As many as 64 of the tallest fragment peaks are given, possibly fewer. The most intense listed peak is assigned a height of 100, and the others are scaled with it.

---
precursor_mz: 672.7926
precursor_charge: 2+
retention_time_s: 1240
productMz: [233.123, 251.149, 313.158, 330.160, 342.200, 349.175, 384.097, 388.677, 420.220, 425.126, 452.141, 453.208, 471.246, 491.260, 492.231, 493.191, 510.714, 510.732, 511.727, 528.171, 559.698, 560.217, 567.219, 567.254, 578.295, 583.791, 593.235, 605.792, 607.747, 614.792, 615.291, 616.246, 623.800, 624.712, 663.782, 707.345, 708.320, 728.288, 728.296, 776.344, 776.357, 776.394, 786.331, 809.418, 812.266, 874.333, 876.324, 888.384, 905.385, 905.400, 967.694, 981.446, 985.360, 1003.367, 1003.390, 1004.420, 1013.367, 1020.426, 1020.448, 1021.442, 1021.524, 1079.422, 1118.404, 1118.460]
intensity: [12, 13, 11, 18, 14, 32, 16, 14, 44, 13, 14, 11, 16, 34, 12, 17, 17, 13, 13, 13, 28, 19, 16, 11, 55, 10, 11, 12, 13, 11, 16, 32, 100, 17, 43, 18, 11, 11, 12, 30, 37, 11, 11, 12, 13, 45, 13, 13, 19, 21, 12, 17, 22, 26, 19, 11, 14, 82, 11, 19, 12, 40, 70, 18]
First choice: LLDES[Phospho]ESAASSR - 98%
Modified residues: phosphorylation on S5 | Cleavages seen: 8 of 11 | Species: Homo sapiens | Order not fixed by the main ion series: A9-R12
Annotated peaks: 420.220 -> y4 | 491.260 -> y5 +A | 578.295 -> y6 +S | 707.345 -> y7 +E | 874.333 -> y8 +S[Phospho] | 1003.367 -> y9 +E | 1118.404 -> y10 +D | 559.698 -> y10(2+) | 616.246 -> y11(2+) +L | 342.200 -> b3 +LLD | 471.246 -> b4 +E | 776.357 -> y8-H3PO4 | 388.677 -> y8-H3PO4(2+) | 905.400 -> y9-H3PO4 | 985.360 -> y9-H2O | 453.208 -> y9-H3PO4(2+) | 493.191 -> y9-H2O(2+) | 1020.426 -> y10-H3PO4 | 510.714 -> y10-H3PO4(2+) | 567.254 -> y11-H3PO4(2+) | 623.800 -> parent-H3PO4(2+) | 663.782 -> parent-H2O(2+)

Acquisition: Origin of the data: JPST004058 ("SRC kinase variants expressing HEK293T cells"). Sampled organism(s): Homo sapiens. Conditions of this sample: strain: HEK293T; material: cell lysate; extract: TiO2 phosphopeptide enrichment; genotype: GFP only (control). Digestion was done with trypsin.